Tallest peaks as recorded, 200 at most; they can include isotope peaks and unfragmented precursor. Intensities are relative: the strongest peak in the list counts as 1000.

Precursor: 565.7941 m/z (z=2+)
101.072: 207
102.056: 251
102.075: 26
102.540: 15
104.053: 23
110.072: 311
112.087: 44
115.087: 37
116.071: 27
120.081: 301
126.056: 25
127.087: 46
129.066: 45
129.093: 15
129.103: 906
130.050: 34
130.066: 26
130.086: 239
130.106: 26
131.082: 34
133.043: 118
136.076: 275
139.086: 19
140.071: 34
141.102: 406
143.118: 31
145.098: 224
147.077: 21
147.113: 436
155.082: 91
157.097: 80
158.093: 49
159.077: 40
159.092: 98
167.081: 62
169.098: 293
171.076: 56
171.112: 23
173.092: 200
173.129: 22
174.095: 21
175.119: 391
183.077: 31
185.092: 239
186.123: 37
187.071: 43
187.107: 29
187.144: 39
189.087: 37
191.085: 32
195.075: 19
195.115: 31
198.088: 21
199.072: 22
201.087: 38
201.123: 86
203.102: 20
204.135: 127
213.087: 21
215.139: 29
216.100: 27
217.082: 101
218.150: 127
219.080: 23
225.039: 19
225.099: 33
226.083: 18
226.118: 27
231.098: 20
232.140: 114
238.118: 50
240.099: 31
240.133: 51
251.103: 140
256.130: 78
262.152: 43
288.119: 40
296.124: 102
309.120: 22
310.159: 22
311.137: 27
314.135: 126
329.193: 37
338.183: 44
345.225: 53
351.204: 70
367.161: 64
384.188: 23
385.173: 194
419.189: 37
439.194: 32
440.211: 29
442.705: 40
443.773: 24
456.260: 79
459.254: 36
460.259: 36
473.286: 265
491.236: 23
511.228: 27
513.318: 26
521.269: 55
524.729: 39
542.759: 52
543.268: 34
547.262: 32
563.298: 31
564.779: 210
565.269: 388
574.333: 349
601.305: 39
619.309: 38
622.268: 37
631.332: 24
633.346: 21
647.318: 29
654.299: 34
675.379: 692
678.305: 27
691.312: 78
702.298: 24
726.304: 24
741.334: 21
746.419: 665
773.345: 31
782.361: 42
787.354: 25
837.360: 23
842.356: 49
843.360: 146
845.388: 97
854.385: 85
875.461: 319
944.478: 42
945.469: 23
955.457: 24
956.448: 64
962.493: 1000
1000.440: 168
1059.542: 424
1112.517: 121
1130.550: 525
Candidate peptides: {"APSEATTGAIGR": 0.99}
Theoretical neutral mass: 1129.5728 Da; Error: +0.8 ppm; Explained intensity: 51%; Backbone bonds with an ion: 10 of 11; Source protein: TatD related DNase (Tb03.48O8.150, Q582X8); Taxon: Trypanosoma brucei; Measured neutral mass: 1129.574 Da; Residues the ladder does not order: G8-A9
Matched peaks:
mz,ion
101.07,int(GA-CO)
102.06,imm. E
102.08,int(GA-CO)+i
112.09,imm. R-NH3
129.07,int(GA)
131.08,int(TG-CO)
141.10,a2
143.12,int(IG-CO)
145.10,int(AT-CO)
155.08,int(AT-H2O)
157.10,int(PS-CO)
158.09,y1-NH3
159.08,int(TG)
167.08,int(PS-H2O)
169.10,b2
171.11,int(IG)
173.09,int(AT)
174.10,int(AT)+i
175.12,y1
183.08,int(EA-H2O)
185.09,int(PS)
189.09,int(SE-CO)
199.07,int(SE-H2O)
201.09,int(EA)
203.10,int(TT)
217.08,int(SE)
232.14,y2
238.12,b3-H2O
256.13,b3
288.12,int(SEA)
296.12,int(PSE-H2O)
314.14,int(PSE)
345.23,y3
367.16,b4-H2O
385.17,b4
456.26,y5-NH3
473.29,y5
521.27,y11-H2O²⁺
574.33,y6
675.38,y7
746.42,y8
875.46,y9
944.48,y10-H2O
945.47,y10-NH3
962.49,y10
1059.54,y11

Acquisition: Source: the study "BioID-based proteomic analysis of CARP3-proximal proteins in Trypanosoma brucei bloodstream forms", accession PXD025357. Source organism: Trypanosoma brucei. Recorded for this sample: material: cells; time: bloodstream form. Peptides were produced with trypsin as the protease. Spectra were acquired on Q Exactive. Processing: isotope clusters collapsed and converted to charge 1; other peaks left as measured.